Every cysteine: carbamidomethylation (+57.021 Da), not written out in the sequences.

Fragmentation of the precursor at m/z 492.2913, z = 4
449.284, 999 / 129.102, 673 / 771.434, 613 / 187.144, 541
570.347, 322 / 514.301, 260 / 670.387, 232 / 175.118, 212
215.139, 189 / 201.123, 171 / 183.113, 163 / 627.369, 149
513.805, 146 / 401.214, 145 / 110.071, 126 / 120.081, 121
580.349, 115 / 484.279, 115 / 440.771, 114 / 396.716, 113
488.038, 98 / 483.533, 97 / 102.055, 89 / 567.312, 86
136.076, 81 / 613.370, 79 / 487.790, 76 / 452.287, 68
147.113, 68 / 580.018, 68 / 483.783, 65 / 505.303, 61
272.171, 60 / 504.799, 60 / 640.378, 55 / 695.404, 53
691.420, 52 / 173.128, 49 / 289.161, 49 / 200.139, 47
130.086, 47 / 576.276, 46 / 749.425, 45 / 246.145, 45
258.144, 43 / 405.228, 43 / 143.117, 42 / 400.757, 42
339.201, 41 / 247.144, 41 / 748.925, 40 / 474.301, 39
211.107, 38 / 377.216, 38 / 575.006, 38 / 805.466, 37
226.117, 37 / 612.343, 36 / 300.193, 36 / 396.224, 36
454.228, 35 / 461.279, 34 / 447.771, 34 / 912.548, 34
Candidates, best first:
- EVKIDKNLEPGLRVTVR 99%
PTMs: none
Molecular formula: C86H152N26O26
Monoisotopic mass: 1965.1371 Da
Error: -0.5 ppm
Bonds covered: 11 of 16
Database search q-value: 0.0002
Species: Homo sapiens
Precursor neutral mass: 1965.136 Da
Assigned peaks:
* 175.118 = y1
* 474.301 = y4
* 400.757 = y7^2+
* 449.284 = y8^2+
* 513.805 = y9^2+
* 570.347 = y10^2+
* 627.369 = y11^2+
* 691.420 = y12^2+
* 461.279 = y12^3+
* 748.925 = y13^2+
* 805.466 = y14^2+
* 580.018 = y15^3+
* 613.370 = y5-NH3
* 440.771 = y8-NH3^2+
* 504.799 = y9-H2O^2+
* 211.107 = b2-H2O
* 339.201 = b3-H2O
* 452.287 = b4-H2O
* 567.312 = b5-H2O
* 695.404 = b6-H2O
* 405.228 = b7-H2O^2+
* 102.055 = a1
* 201.123 = a2
* 487.790 = parent-H2O^4+
* 488.038 = parent-NH3^4+
* 300.193 = internal VTV
* 454.228 = internal NLEP
* 505.303 = y9-H2O^2+ M+1
* 580.349 = y15^3+ M+1
* 749.425 = y13^2+ M+1

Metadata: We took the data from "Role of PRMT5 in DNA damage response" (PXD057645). Sample source (organism): Homo sapiens. Digestion enzyme: trypsin. Fragmentation by HCD; spectra measured on Orbitrap Exploris 240.